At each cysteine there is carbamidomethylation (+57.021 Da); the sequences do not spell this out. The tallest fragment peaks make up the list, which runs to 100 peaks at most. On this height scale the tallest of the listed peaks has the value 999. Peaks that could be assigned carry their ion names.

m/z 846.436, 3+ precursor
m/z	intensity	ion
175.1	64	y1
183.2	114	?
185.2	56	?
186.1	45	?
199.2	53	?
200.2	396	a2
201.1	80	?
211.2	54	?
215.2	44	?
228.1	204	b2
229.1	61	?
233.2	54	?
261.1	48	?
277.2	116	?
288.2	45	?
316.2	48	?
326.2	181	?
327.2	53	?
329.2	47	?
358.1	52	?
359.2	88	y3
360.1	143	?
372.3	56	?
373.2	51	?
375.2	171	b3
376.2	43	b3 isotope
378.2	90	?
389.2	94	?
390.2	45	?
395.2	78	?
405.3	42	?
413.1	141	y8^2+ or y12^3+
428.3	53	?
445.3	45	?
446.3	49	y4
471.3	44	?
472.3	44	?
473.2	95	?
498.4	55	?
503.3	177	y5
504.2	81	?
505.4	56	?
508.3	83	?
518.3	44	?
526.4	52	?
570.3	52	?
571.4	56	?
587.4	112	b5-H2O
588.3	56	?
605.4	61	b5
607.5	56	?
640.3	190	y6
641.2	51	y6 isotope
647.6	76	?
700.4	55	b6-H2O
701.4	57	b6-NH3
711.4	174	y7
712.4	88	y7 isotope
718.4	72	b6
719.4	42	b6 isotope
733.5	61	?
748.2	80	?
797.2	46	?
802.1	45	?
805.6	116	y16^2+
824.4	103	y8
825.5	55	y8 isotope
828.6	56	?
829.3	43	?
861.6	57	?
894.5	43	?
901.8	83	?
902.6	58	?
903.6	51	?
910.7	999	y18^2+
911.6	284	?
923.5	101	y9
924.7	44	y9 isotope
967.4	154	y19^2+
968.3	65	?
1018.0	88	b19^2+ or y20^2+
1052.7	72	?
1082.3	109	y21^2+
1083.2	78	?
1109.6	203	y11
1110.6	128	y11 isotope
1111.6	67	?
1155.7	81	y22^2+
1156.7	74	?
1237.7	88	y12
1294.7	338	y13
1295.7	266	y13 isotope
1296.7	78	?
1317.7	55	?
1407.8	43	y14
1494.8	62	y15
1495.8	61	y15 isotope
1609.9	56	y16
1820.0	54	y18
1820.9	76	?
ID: NLFETLPLDSIGQGEVLAHGSPSR (99%)
PTMs: none
Formula: C111H177N31O37
Calculated mass: 2536.2922 Da
Share of listed intensity explained: 56%
Cleavages seen: 18 of 23
Source protein: Xin actin-binding repeat-containing protein 1 (XIRP1, Q702N8)
Location: 443-466
Taxon: Homo sapiens
Residues the ladder does not order: N1-L2, E4-T5, P7-L8, G14-E15, P22-S23

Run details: The sample originates from Homo sapiens. Sample details: material: skeletal muscle biopsy; clinical group: healthy (no neuromuscular disorder); extract: whole tissue protein lysate, tryptic digest. Protease used: trypsin. The measurements used Orbitrap Fusion Lumos as the mass spectrometer and HCD for fragmentation. Low-resolution MS/MS; allow 0.5 m/z on fragment masses.